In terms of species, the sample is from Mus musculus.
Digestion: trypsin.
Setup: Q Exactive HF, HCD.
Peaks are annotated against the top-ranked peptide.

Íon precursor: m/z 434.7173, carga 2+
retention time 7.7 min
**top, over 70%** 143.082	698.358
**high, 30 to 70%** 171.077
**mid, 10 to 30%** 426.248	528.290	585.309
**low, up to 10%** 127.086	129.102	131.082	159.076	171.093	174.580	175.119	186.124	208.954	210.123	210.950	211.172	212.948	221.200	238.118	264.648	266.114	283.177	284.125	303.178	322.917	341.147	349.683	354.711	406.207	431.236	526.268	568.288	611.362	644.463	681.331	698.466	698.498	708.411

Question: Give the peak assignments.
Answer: {"175.119": "y(1)+", "303.178": "y(3)+", "431.236": "y(4)+", "528.290": "y(5)+", "264.648": "y(5)++", "585.309": "y(6)+", "698.358": "y(7)+", "349.683": "y(7)++", "406.207": "y(8)++", "171.077": "b(2)+", "284.125": "b(3)+", "341.147": "b(4)+", "568.288": "y(6)-NH3+", "681.331": "y(7)-NH3+", "266.114": "b(3)-H2O+", "143.082": "a(2)+"}

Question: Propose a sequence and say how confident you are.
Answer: GP(+15.99)P(+15.99)GPQGAR
Certainty: highly likely, 90%

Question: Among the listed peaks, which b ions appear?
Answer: b2, b3 and b4.